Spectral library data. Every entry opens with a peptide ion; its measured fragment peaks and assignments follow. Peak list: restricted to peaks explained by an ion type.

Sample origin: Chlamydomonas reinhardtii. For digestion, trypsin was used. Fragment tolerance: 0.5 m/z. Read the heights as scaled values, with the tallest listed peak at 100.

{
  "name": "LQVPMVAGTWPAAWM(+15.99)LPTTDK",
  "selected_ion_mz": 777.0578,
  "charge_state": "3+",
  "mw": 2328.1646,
  "peak_list": [[624.0, 100, "y(11)++"], [995.3, 83, "y(18)++"], [561.3, 52, "y(5)"], [1083.7, 46, "b(10)"], [1246.7, 39, "y(11)"], [717.1, 36, "y(12)++"], [828.8, 34, "b(15)++"], [674.4, 32, "y(6)"], [1247.7, 27, "y(11) iso1"], [1007.6, 27, "y(8)"], [668.4, 26, "b(6)"], [1084.7, 25, "b(10) iso1"], [1044.9, 23, "y(19)++"], [831.7, 23, "y(15)++"], [897.6, 22, "b(9)"], [821.5, 21, "y(7)"], [533.5, 19, "b(10)-H2O++"], [739.5, 19, "b(7)"], [341.2, 19, "b(3)"], [885.1, 18, "b(16)++"], [1008.6, 18, "y(8) iso1"], [796.4, 15, "b(8) or y(14)++"], [562.3, 15, "y(5) iso1"], [675.5, 13, "y(6) iso1"], [662.0, 13, "b(13)++"], [504.3, 13, "y(8)++"], [822.4, 13, "y(7) iso1"], [819.5, 13, "b(15)-H2O++"], [879.5, 12, "b(9)-H2O"], [1078.6, 12, "y(9)"], [740.5, 12, "b(7) iso1"], [898.4, 12, "b(9) iso1"]]
}
Estimated probability: 99%

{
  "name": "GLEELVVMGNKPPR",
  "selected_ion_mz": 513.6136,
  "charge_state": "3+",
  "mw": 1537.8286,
  "peak_list": [[684.9, 100, "y(12)++"], [620.5, 65, "y(11)++"], [499.4, 46, "y(9)++"], [556.1, 34, "y(10)++"], [449.9, 33, "y(8)++"], [457.1, 33, "y(12)+++"], [400.3, 14, "y(7)++"], [171.1, 12, "b(2)"], [542.3, 12, "b(5)"], [300.2, 6, "b(3)"], [369.2, 6, "y(3)"], [429.2, 5, "b(4)"], [668.5, 4, "y(6)"], [740.5, 4, "b(7)"]]
}
Estimated probability: 99%